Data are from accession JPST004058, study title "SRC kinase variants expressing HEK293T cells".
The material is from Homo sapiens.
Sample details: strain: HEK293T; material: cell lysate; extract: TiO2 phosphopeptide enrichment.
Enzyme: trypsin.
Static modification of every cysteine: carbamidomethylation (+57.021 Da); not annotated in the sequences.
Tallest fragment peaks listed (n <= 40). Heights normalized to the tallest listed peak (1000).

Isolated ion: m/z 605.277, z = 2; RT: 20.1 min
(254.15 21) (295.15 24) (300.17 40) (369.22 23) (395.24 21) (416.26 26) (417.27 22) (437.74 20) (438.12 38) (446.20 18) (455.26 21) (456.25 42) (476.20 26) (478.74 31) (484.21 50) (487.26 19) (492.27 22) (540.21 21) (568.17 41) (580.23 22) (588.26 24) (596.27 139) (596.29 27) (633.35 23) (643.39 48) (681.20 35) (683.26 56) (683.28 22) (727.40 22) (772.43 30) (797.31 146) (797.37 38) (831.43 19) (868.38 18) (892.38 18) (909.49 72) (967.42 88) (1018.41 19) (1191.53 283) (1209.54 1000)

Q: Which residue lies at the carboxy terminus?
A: Arginine, symbol R.

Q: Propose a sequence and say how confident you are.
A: Y(+79.97)GHENLQLR
Match probability: 99%
Next best: n/a

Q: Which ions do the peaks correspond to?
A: 416.26 y3, 643.39 y5, 772.43 y6, 909.49 y7, 438.12 b3, 681.20 b5, 1018.41 b8-NH3, 596.27 precursor-H2O++, 1209.54 precursor